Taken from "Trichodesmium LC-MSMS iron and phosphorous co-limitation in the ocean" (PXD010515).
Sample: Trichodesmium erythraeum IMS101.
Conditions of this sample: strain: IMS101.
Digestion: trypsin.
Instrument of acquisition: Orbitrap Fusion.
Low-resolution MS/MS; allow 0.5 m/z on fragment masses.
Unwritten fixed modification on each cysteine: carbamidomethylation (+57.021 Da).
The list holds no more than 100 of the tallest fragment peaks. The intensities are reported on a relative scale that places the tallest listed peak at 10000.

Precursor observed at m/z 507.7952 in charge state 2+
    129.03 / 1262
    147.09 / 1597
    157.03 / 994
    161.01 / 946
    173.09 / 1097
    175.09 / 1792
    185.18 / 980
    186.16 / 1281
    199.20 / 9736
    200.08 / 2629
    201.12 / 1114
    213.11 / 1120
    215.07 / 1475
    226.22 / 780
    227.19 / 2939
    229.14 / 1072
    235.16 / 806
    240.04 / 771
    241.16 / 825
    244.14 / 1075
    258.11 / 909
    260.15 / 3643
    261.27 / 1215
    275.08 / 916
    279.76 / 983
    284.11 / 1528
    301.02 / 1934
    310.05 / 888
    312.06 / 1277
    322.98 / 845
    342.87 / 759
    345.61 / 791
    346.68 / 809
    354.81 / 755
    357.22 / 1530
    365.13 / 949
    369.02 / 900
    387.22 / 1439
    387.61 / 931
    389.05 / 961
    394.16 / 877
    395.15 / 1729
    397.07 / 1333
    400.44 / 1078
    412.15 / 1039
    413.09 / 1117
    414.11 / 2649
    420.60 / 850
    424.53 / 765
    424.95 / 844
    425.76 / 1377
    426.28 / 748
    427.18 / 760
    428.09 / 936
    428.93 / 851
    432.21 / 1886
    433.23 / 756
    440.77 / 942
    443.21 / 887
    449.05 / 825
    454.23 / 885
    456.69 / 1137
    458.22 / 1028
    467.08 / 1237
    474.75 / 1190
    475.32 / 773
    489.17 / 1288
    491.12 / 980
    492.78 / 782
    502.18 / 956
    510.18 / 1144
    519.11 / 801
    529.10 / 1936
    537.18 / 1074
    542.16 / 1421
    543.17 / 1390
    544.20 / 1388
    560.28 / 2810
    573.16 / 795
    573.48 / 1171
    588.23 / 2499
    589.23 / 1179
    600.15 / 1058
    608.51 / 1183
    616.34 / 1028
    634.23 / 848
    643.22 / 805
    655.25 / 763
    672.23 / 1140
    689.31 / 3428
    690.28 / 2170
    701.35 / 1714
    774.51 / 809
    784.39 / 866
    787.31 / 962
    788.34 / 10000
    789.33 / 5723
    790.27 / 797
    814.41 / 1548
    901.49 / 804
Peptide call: LIVEQGDIK
Assignment confidence: very strong
Formula: C45H79N11O15 | Theoretical neutral mass: 1013.5757 Da | Precursor error: +0.1 ppm | Matched intensity: 33% | Cleavages seen: 7 of 8 | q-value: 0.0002
Peak identities:
  129.03 y1-H2O
  147.09 y1
  199.20 a2
  227.19 b2
  260.15 y2
  345.61 y6^2
  357.22 y3-H2O
  427.18 a4
  432.21 y4
  433.23 y4 M+1
  560.28 y5
  689.31 y6
  788.34 y7
  789.33 y7 M+1
  901.49 y8